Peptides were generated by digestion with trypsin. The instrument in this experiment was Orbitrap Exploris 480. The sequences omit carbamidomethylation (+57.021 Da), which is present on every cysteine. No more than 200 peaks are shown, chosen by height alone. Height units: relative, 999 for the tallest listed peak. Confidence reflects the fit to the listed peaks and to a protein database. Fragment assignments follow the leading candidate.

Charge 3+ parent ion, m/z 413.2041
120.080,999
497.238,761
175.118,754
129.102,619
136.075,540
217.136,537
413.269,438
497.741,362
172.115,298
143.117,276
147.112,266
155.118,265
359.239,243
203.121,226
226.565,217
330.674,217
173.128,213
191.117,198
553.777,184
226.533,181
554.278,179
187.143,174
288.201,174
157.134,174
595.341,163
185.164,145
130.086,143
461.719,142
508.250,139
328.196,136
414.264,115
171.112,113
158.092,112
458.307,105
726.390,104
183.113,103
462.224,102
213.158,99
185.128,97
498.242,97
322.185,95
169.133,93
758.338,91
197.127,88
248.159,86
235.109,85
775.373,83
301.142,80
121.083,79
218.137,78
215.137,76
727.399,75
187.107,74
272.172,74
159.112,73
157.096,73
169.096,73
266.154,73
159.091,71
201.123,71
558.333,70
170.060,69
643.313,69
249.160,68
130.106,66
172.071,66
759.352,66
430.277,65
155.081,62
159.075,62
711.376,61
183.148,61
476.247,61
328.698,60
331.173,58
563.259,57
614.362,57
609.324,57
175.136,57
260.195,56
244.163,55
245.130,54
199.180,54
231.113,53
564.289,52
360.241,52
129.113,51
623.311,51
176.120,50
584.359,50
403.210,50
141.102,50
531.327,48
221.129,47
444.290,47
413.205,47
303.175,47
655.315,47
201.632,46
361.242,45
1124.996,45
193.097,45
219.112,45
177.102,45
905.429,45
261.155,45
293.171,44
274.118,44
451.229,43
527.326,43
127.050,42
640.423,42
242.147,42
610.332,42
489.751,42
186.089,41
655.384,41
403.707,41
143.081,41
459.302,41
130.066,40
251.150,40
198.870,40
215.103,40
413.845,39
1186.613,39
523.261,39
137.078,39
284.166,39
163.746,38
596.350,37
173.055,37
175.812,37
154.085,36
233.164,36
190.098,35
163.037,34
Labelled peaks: {"175.118": "y1 +R", "201.632": "y3^2 +AR", "266.154": "y4^2 +E", "330.674": "y5^2 +E", "775.373": "y6 +N[Deamidated]", "461.719": "y7^2 +F", "497.238": "y8^2 +A", "553.777": "y9^2 +I", "245.130": "b2 +MI", "158.092": "y1-NH3", "643.313": "y5-NH3", "758.338": "y6-NH3", "217.136": "a2", "413.205": "parent^3", "120.080": "Imm-F", "129.113": "Imm-R", "121.083": "Imm-F+i", "176.120": "y1+i", "218.137": "a2+i", "331.173": "y5^2+i", "462.224": "y7^2+i", "497.741": "y8^2+i", "498.242": "y8^2+2i", "554.278": "y9^2+i"}
ID: MIAFN[Deamidated]EEARR (confidence 99%)
Formula: C52H84N16O17S
Bond coverage: 8 of 9
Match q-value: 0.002
Observed mass: 1236.590 Da
Residues whose order the peaks leave open: A8-R9